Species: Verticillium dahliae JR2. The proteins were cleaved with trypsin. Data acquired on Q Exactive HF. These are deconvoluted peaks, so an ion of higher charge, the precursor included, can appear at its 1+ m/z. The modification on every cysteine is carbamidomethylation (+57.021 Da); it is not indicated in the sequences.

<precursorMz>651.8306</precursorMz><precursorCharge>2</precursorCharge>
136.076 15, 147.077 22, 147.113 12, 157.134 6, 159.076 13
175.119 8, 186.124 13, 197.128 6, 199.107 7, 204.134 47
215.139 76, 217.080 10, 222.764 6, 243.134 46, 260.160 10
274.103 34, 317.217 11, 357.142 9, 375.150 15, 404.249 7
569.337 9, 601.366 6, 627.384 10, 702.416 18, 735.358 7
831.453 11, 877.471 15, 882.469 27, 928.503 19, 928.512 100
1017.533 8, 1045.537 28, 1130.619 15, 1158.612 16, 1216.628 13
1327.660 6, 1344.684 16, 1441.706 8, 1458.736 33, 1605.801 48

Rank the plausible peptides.
1. TGDTPETAELLR (secure)

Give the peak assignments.
b2 at 159.08; y1 at 175.12; b3 at 274.10; b4-H2O at 357.14; b4 at 375.15; y5 at 601.37; y6 at 702.42; y7 at 831.45; y8 at 928.51